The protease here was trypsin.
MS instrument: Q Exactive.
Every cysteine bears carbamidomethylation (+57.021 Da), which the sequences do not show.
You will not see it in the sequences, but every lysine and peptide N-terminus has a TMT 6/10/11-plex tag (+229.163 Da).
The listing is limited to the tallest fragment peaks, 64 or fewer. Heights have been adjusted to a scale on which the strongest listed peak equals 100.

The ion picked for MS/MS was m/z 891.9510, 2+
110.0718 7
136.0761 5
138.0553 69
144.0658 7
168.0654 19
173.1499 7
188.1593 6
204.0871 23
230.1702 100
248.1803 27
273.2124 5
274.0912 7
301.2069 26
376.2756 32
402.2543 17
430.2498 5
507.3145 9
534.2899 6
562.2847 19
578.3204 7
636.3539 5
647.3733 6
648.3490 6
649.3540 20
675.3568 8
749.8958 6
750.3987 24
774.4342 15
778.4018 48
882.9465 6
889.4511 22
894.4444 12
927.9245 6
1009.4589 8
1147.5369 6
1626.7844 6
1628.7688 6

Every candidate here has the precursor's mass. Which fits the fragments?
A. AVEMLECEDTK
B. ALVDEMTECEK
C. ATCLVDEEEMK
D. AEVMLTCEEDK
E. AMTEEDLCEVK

C, i.e. ATCLVDEEEMK. Per candidate, the matched b and y ions number 3 for A, 2 for B, 12 for C, 4 for D and 2 for E.

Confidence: good, 90%
Identified fragments: 230.1702 cleaved tag; 273.2124 a1; 301.2069 b1; 376.2756 y1; 402.2543 b2; 507.3145 y2; 534.2899 a3; 562.2847 b3; 636.3539 y3; 647.3733 a4; 675.3568 b4; 774.4342 b5; 882.9465 precursor-H2O++; 889.4511 b6; 894.4444 y5; 1009.4589 y6; 1147.5369 b8